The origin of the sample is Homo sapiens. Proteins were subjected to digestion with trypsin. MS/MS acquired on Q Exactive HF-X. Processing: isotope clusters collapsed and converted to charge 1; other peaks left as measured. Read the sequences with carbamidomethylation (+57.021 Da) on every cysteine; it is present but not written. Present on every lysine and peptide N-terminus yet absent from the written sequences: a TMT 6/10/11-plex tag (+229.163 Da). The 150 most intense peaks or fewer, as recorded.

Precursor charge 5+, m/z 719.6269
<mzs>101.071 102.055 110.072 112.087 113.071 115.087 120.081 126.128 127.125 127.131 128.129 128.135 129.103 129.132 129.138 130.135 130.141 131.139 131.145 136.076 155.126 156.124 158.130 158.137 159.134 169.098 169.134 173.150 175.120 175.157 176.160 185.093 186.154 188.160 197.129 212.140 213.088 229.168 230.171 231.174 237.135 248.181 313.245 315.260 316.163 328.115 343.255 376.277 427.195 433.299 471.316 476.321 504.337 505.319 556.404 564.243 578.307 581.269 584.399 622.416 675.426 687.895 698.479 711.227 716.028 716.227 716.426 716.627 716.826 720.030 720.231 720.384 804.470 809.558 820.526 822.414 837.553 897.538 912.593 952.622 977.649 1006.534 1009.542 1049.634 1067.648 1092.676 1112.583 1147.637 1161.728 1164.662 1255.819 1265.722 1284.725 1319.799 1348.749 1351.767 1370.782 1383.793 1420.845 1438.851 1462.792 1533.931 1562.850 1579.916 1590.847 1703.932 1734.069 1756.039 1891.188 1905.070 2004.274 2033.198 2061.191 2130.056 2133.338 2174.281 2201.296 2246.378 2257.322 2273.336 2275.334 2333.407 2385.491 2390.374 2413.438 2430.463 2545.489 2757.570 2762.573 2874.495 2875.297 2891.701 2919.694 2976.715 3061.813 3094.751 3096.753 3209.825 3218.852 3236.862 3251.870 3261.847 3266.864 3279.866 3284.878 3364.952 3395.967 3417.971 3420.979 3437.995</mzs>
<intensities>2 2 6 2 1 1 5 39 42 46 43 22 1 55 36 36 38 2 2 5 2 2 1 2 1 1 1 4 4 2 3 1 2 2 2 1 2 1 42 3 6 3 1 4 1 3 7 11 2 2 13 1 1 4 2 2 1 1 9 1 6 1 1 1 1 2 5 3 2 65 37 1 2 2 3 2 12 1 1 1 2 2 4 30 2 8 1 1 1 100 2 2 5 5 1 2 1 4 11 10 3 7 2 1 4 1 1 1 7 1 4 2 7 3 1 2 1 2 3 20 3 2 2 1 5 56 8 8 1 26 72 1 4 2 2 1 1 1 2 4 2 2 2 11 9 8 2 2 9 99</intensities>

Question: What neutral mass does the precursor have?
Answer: It comes to 3593.098 Da, via (m/z − 1.00728) × 5.

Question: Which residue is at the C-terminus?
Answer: Lysine [K].

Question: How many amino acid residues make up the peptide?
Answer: Peptide length = 24 residues.

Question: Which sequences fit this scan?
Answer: IQIPRPDDPSNQIKITGTKEGIEK
Reliability: 99%

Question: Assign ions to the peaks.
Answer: 101.071 -> immonium Q | 102.055 -> immonium E | 112.087 -> immonium R-NH3 | 126.128 -> tag reporter | 127.125 -> tag reporter | 127.131 -> tag reporter | 128.129 -> tag reporter | 128.135 -> tag reporter | 129.132 -> tag reporter | 129.138 -> tag reporter | 130.135 -> tag reporter | 130.141 -> tag reporter | 131.139 -> tag reporter | 131.145 -> tag reporter | 185.093 -> internal PS | 213.088 -> internal PD | 230.171 -> tag ion | 231.174 -> tag ion isotope | 315.260 -> a1 | 328.115 -> internal PDD | 343.255 -> b1 | 376.277 -> y1 | 427.195 -> internal PSNQ | 471.316 -> b2 | 505.319 -> y2 | 556.404 -> a3 | 581.269 -> internal PRPDD | 584.399 -> b3 | 675.426 -> y4 | 716.028 -> precursor-H2O^5 | 716.227 -> precursor-NH3^5 | 716.426 -> precursor-NH3^5 isotope | 716.627 -> precursor-NH3^5 2nd isotope | 716.826 -> precursor-NH3^5 3rd isotope | 804.470 -> y5 | 809.558 -> a5 | 820.526 -> b5-NH3 | 837.553 -> b5 | 897.538 -> internal PSNQIK | 1049.634 -> b7 | 1147.637 -> b8-NH3 | 1161.728 -> y6 | 1164.662 -> b8 | 1319.799 -> y8 | 1348.749 -> b10 | 1370.782 -> y19-NH3++ | 1420.845 -> y9 | 1462.792 -> b11 | 1533.931 -> y10 | 1562.850 -> a12 | 1590.847 -> b12 | 1703.932 -> b13 | 1891.188 -> y11 | 2004.274 -> y12 | 2033.198 -> a14 | 2061.191 -> b14 | 2174.281 -> b15 | 2246.378 -> y14 | 2257.322 -> b16-H2O | 2275.334 -> b16 | 2333.407 -> y15 | 2413.438 -> y16-NH3 | 2430.463 -> y16 | 2545.489 -> y17 | 2757.570 -> y19 | 2891.701 -> a20 | 2919.694 -> b20 | 2976.715 -> b21 | 3218.852 -> b23 | 3251.870 -> y23

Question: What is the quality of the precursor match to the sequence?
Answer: Calculation gives m/z 719.6266, hence an error of +0.5 ppm.